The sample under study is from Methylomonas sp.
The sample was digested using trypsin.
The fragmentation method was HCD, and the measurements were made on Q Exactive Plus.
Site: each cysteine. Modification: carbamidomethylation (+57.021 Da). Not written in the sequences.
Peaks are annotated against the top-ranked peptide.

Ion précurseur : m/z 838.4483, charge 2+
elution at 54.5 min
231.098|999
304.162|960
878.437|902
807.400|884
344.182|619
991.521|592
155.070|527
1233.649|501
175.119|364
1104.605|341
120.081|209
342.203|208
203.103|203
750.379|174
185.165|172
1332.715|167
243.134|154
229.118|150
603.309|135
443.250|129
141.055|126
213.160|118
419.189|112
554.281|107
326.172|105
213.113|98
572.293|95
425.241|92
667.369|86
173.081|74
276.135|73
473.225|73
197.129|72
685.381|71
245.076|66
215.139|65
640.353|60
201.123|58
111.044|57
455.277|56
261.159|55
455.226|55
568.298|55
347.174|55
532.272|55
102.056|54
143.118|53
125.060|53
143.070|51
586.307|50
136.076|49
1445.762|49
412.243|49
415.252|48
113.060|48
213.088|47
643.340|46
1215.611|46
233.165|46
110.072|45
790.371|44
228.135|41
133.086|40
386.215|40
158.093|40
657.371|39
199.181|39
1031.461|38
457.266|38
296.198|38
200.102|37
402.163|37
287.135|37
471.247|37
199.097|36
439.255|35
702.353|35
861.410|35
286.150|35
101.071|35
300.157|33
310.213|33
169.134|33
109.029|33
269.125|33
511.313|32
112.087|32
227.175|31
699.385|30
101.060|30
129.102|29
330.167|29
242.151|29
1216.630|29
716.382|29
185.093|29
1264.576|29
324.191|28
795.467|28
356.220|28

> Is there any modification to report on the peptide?
No modification to report.

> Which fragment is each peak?
175.119 y1 +R, 304.162 y2 +E, 419.189 y3 +D, 532.272 y4 +I, 603.309 y5 +A, 750.379 y6 +F, 807.400 y7 +G, 878.437 y8 +A, 991.521 y9 +L, 1104.605 y10 +L, 1233.649 y11 +E, 1332.715 y12 +V, 231.098 b2 +TE, 344.182 b3 +L, 443.250 b4 +V, 572.293 b5 +E, 685.381 b6 +L, 158.093 y1-17, 286.150 y2-18, 287.135 y2-17, 402.163 y3-17, 790.371 y7-17, 861.410 y8-17, 1216.630 y11-17, 213.088 b2-18, 326.172 b3-18, 425.241 b4-18, 554.281 b5-18, 667.369 b6-18, 203.103 a2, 185.165 int LV-28, 199.181 int LL-28, 201.123 int VE-28, 213.160 int LV, 215.139 int EL-28, 227.175 int LL, 229.118 int VE, 242.151 int LAG, 243.134 int EL, 245.076 int DE, 276.135 int AGF, 300.157 int AID, 324.191 int ELV-18, 342.203 int ELV, 347.174 int AGFA, 356.220 int ELL, 471.247 int ELVE, 102.056 imm E, 112.087 imm R-17, 120.081 imm F

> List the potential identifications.
1) TELVELLAGFAIDER: 99%

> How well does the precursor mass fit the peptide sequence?
Error in ppm: -0.5 (calculated m/z 838.4487).